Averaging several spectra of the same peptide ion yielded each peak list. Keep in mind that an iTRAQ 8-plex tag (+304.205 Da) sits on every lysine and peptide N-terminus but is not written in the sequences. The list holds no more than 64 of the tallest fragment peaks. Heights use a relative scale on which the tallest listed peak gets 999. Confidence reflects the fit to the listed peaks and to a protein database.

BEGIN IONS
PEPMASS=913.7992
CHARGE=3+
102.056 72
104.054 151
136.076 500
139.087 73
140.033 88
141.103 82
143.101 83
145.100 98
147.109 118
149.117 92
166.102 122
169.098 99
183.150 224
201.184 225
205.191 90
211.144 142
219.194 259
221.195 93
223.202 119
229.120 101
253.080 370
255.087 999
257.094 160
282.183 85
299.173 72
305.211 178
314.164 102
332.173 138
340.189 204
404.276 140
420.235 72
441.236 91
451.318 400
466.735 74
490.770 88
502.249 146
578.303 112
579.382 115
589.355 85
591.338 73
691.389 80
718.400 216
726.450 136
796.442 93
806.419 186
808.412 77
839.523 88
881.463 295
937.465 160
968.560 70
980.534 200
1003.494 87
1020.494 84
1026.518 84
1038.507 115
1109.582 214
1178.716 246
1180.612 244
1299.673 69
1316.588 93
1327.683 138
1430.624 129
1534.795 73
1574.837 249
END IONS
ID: SGEIDMTYN[+0.9840]NMPIELFQK [0.80]; SGEIDMTYNN[+0.9840]MPIELFQK [0.20]
Too few site-determining ions to place the modification firmly.
Fragment ions for the leading candidate: [(102.06, "imm E"), (104.05, "imm M"), (136.08, "imm Y"), (305.21, "whole tag"), (340.19, "int. PIE"), (451.32, "y1"), (578.30, "b3"), (579.38, "y2"), (691.39, "b4"), (726.45, "y3"), (806.42, "b5"), (839.52, "y4"), (937.47, "b6"), (968.56, "y5"), (1020.49, "b7-H2O"), (1038.51, "b7"), (1178.72, "y7"), (1316.59, "b9"), (1430.62, "b10")]

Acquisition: Species sampled: Escherichia coli. Ion dissociation was performed by HCD.